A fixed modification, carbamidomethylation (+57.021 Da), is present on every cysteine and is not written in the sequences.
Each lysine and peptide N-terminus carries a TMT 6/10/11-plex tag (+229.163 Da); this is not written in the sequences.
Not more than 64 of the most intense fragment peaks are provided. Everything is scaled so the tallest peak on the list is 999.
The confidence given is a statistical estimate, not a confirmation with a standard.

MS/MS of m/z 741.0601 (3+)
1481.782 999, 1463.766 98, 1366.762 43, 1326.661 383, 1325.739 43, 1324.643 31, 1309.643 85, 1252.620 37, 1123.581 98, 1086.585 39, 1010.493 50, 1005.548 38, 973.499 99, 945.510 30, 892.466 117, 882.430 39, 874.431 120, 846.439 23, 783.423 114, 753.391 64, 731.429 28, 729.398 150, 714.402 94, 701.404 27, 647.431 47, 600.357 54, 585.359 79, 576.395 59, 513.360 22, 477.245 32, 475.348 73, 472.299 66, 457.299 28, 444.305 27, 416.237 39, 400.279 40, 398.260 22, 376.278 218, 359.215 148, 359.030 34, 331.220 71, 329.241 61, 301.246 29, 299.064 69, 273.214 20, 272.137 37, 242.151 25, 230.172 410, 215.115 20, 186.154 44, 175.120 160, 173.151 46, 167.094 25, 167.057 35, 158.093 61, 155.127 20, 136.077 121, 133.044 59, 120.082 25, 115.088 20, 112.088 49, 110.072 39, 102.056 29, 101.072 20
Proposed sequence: VAGQECVIVCNDATVK (prob. 0.99)
Chemical formula: C88[13C]8H163N23[15N]2O30S2
Precursor error: -2.9 ppm
Cleavages seen: 12 of 15
Ion assignments: 376.278: y1 | 475.348: y2 | 576.395: y3 | 647.431: y4 | 329.241: b1 | 400.279: b2 | 457.299: b3 | 585.359: b4 | 714.402: b5 | 874.431: b6 | 973.499: b7 | 1086.585: b8 | 301.246: a1 | 846.439: a6 | 945.510: a7 | 101.072: Q immonium | 102.056: E immonium | 133.044: C(cam) immonium | 230.172: whole tag

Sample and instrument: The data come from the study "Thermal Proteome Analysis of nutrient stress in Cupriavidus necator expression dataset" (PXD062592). The sample was sourced from Cupriavidus necator H16. Experimental condition: strain: H16; material: cells. enzyme=trypsin. Tandem mass spectra were obtained on Q Exactive. Fragment m/z values are singly charged equivalents where a charge could be assigned, and as recorded otherwise.